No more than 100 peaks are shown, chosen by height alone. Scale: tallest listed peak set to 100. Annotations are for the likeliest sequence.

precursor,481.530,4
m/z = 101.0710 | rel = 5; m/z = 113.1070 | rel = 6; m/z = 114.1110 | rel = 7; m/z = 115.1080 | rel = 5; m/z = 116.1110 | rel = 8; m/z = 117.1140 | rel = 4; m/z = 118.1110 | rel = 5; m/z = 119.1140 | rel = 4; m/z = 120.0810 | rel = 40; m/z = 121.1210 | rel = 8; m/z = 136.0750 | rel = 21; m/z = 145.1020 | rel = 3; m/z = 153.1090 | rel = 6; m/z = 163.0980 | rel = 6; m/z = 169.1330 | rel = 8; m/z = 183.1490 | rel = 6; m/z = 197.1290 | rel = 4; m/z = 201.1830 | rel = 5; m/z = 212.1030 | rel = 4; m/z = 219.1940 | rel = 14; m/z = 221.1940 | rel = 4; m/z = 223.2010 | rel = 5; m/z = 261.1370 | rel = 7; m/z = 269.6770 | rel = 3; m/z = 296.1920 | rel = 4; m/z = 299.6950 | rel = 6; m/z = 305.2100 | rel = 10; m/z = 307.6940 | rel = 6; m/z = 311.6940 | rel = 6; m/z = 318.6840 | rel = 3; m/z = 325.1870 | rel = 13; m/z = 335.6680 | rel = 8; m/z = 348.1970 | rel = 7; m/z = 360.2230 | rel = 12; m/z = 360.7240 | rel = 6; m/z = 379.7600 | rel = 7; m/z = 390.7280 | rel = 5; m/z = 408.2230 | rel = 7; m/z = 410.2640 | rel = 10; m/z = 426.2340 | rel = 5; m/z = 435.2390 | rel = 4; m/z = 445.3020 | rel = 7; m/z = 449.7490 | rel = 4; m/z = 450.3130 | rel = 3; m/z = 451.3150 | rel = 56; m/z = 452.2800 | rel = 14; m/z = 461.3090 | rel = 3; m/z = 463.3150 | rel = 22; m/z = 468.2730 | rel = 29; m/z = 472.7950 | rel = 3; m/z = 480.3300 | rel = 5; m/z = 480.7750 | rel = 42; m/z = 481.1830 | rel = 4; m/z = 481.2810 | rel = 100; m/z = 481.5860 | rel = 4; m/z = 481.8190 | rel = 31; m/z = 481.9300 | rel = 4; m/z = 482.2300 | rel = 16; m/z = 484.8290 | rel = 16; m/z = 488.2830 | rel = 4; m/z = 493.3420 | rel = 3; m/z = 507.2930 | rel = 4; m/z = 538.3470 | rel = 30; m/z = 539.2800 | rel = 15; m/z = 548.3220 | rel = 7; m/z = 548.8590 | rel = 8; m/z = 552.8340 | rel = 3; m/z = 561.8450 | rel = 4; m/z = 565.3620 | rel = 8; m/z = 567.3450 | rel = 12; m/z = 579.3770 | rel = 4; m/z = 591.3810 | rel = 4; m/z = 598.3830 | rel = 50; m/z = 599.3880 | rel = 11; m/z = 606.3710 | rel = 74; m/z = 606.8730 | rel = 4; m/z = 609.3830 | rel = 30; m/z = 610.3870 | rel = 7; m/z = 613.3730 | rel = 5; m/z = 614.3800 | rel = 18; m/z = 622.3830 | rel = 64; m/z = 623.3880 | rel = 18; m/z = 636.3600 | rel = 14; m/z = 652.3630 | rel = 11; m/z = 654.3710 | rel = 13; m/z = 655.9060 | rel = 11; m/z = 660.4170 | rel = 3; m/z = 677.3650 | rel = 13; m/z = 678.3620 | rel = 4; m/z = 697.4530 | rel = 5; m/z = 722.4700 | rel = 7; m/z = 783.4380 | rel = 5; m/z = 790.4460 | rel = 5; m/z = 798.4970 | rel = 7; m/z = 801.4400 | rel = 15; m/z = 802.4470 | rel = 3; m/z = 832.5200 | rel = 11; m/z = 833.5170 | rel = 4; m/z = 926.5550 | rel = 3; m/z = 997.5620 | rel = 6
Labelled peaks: 451.3150 -> y1+ +K(+304.21) | 598.3830 -> y2+ +F | 299.6950 -> y2++ | 697.4530 -> y3+ +V | 798.4970 -> y4+ +T | 926.5550 -> y5+ +Q | 561.8450 -> y7++ +PV | 468.2730 -> b1+ +(+304.21)-Y | 567.3450 -> b2+ +V | 654.3710 -> b3+ +S | 801.4400 -> b4+ +F | 997.5620 -> b6+ +PV | 552.8340 -> y7-H2O++ | 636.3600 -> b3-H2O+ | 325.1870 -> int PVQ | 426.2340 -> int PVQT | 101.0710 -> Imm-Q | 136.0750 -> Imm-Y | 305.2100 -> whole tag | 113.1070 -> reporter | 114.1110 -> reporter | 115.1080 -> reporter | 116.1110 -> reporter | 117.1140 -> reporter | 118.1110 -> reporter | 119.1140 -> reporter | 121.1210 -> reporter | 599.3880 -> y2+ 13C | 802.4470 -> b4+ 13C
Putative peptide: (+304.21)-YVSFPVQTVFK(+304.21)
Estimated confidence: 90%
Calculated monoisotopic mass: 1922.1127 Da; Explained intensity: 28%; Bond coverage: 9 of 10; From protein: Uncharacterized protein (PHATRDRAFT_9444, B7FNT1); Order not shown by the fragments: P5-V6

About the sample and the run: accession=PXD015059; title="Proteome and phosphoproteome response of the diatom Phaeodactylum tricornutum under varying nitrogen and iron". The origin of the sample is Phaeodactylum tricornutum. Recorded for this sample: material: cells. Protease used: trypsin. Instrument = LTQ Orbitrap Velos.